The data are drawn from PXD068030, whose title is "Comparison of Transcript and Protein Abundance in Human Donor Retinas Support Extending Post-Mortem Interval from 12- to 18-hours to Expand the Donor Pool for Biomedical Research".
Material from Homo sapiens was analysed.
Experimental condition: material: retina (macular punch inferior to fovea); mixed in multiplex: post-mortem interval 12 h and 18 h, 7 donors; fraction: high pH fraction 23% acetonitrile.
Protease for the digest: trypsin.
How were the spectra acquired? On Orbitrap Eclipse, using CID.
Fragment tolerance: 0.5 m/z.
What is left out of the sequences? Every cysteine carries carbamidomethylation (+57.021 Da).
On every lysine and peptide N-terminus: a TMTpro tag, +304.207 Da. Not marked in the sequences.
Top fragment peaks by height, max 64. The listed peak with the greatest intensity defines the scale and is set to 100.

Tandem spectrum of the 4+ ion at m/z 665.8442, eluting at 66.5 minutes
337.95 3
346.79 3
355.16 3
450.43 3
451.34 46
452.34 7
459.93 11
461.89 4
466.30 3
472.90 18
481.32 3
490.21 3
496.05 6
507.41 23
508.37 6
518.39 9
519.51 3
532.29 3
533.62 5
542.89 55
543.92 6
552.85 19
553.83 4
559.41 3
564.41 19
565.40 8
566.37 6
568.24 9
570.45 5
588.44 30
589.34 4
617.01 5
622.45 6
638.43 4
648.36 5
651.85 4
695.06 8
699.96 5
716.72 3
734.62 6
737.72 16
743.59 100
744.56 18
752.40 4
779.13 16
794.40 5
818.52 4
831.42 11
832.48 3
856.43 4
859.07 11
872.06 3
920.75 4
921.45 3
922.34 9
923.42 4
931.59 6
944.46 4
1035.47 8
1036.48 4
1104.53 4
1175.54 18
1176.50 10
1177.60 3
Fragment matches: {"451.34": "y_1 +K", "564.41": "y_2 +L", "459.93": "y_5++ +PEQ", "695.06": "y_10++", "743.59": "y_11++ +P", "779.13": "y_12++ +A", "859.07": "y_13++ +C", "831.42": "b_4", "944.46": "b_5 +L", "472.90": "b_5++", "1104.53": "b_6 +C", "552.85": "b_6++", "1175.54": "b_7 +A", "588.44": "b_7++", "872.06": "b_13++", "452.34": "y_1 iso1", "565.40": "y_2 iso1", "832.48": "b_4 iso1", "1176.50": "b_7 iso1"}
Peptide call: YYAELCAPPGNSDPEQLK
Match confidence: 99%
Other possibilities: none found
Modifications: only the fixed ones | Elemental formula: C106[13C]14H184N24[15N]4O37S | Calculated monoisotopic mass: 2659.3449 Da | Precursor mass error: +1.0 ppm | Share of listed intensity explained: 53% | Bonds covered: 8 of 17 | Stretches of unproven order: Y1-E4, P9-D13, P14-Q16